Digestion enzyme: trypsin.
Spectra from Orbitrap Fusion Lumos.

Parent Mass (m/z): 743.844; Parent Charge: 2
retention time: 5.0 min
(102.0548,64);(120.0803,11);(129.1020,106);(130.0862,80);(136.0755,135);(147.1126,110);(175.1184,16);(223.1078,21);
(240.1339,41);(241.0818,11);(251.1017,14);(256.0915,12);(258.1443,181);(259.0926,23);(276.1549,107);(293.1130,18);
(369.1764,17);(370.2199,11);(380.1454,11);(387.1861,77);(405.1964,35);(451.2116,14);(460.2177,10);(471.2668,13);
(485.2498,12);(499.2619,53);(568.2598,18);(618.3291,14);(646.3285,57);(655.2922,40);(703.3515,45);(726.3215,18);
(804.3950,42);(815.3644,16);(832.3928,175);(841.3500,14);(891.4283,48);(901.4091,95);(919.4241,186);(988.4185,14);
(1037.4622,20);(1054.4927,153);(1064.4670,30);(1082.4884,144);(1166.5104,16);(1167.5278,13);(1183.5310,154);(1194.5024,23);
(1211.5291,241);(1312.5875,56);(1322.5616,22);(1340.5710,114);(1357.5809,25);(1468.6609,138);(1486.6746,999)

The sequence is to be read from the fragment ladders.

With m/z 743.844 and charge 2+, the precursor has a neutral mass of 1485.673 Da.

y series, C-terminal residue first, counted from water plus a proton (19.018):
y1 147.1126: +128.0948 = K
y2 276.1549: +129.0423 = E
y3 405.1964: +129.0415 = E
y4 568.2598: +163.0634 = Y
y5 655.2922: +87.0324 = S
y7 841.3500: +186.0578 = perhaps A + D, or E + G (order unknown)
y8 988.4185: +147.0685 = F
Step from the final y ion to the whole peptide (MH+): 498.26 = an unassigned stretch

Starting from a proton (1.007), the b series reads from the N-terminus:
b ion 370.2199: +369.2126 = an unassigned stretch
b ion 499.2619: +129.0420 = E
b ion 646.3285: +147.0666 = F
b ion 703.3515: +57.0230 = G
b ion 832.3928: +129.0413 = E
b ion 919.4241: +87.0313 = S
b ion 1082.4884: +163.0643 = Y
b ion 1211.5291: +129.0407 = E
b ion 1340.5710: +129.0419 = E
The last b ion falls 128.10 short of MH+ minus water, which corresponds to K

From these steps alone: {369.2126}EFGESYEEK.

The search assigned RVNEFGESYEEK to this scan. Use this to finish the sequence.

369.2126 = RVN (calculated 369.212)
The whole peptide comes to 1485.674 Da, against 1485.673 measured.

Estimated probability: 0.99
Labelled peaks: 1486.67 parent; 1211.53 b10; 919.42 b8; 258.14 y2-18; 832.39 b7; 1183.53 a10; 1054.49 a9; 1082.49 b9; 136.08 imm Y; 1340.57 b11; 147.11 y1; 276.15 y2; 129.10 y1-18; 901.41 b8-18; 130.09 y1-17; 387.19 y3-18; 102.05 imm E; 646.33 b5; 499.26 b4; 891.43 a8; 703.35 b6; 804.40 a7; 655.29 y5; 405.20 y3; 1064.47 b9-18; 259.09 internal-EE; 1194.50 b10-17; 1322.56 b11-18; 223.11 internal-SY-28; 568.26 y4; 293.11 internal-YE; 815.36 b7-17; 451.21 b8-18(2+); 841.35 y7; 251.10 internal-SY; 988.42 y8; 471.27 a4; 380.15 internal-ESY; 370.22 b3; 120.08 imm F; 241.08 internal-EE-18; 460.22 b8(2+)